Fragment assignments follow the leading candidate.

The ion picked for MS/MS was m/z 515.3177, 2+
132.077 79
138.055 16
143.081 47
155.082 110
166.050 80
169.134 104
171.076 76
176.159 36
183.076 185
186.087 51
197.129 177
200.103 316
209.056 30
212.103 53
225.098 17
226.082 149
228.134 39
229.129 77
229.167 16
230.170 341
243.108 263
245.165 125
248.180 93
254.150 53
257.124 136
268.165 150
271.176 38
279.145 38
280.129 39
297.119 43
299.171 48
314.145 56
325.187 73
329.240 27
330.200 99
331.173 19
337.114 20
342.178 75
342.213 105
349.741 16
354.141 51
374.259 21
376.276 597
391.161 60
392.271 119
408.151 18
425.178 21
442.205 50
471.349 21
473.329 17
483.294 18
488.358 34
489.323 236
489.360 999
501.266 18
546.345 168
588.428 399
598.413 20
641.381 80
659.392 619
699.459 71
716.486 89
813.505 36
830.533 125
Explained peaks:
m/z 376.28: y_1 +K(tmt)
m/z 489.36: y_2 +L
m/z 588.43: y_3 +V
m/z 716.49: y_4 +Q
m/z 830.53: y_5 +N
m/z 200.10: b_2 +AQ
m/z 314.15: b_3 +N
m/z 442.21: b_4 +Q
m/z 471.35: y_2-H2O
m/z 699.46: y_4-NH3
m/z 813.51: y_5-NH3
m/z 183.08: b_2-NH3
m/z 297.12: b_3-NH3
m/z 425.18: b_4-NH3
m/z 228.13: QV internal
m/z 243.11: QN internal
m/z 342.18: NQV internal
m/z 230.17: cleaved tag
Hits: {"AQNQVLK(tmt)": "99%"}
Molecular formula: C42[13C]4H81N12[15N]O13
Calculated mass: 1028.6181 Da
Precursor mass error: +2.6 ppm
Matched intensity: 50%
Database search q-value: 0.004
Organism: Homo sapiens
Neutral mass: 1028.621 Da

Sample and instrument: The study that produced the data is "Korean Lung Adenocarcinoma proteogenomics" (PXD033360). Species of origin: Homo sapiens. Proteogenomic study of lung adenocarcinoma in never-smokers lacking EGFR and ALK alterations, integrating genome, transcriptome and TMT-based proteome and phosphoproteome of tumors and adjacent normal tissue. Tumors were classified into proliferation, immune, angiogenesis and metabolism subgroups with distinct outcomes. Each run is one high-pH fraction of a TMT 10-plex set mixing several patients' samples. Cleaved with trypsin. Recorded with HCD fragmentation (instrument: Q Exactive).